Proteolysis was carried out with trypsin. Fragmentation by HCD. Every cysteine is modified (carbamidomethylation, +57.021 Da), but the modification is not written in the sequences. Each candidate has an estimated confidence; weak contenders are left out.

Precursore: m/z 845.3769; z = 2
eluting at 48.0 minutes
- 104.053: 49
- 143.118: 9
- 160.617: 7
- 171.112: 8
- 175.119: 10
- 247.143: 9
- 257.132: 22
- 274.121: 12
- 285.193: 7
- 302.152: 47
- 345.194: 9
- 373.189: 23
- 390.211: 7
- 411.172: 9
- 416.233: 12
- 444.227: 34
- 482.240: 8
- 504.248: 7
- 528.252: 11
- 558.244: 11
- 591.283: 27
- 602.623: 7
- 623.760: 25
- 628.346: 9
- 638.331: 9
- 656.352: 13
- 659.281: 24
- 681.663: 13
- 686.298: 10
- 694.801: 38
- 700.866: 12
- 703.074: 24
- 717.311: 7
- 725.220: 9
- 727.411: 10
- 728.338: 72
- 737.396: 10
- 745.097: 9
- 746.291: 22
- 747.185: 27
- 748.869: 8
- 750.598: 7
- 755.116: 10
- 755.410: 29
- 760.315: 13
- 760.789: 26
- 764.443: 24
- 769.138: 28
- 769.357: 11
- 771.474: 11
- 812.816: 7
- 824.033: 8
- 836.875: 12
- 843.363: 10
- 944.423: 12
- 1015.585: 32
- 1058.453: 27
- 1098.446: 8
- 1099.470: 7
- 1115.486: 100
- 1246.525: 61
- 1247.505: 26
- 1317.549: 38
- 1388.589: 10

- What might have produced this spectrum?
  GLMAAMGNTDHSNSQR (99%)

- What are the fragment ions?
  104.053 (Imm-M), 143.118 (a2), 171.112 (b2), 175.119 (y1), 274.121 (internal-MAA), 302.152 (b3), 345.194 (a4), 373.189 (b4), 390.211 (y3), 416.233 (a5), 444.227 (b5), 504.248 (y4), 558.244 (y10^2+), 591.283 (y5), 623.760 (y11^2+), 659.281 (y12^2+), 686.298 (y13-17^2+), 694.801 (y13^2+), 728.338 (y6), 760.315 (y14^2+), 836.875 (p-17^2+), 843.363 (y7), 944.423 (y8), 1058.453 (y9), 1098.446 (y10-17), 1099.470 (b11), 1115.486 (y10), 1246.525 (y11), 1317.549 (y12), 1388.589 (y13)

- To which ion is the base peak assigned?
  The identity of the m/z 1115.486 peak is y10: the last 10 residues (GNTDHSNSQR), charge 1+.

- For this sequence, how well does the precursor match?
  +2.0 ppm, based on a calculated m/z of 845.3752.

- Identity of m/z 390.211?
  m/z 390.211 = y3; the last 3 residues (SQR), charge 1+.

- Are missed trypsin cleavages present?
  Missed sites: 0.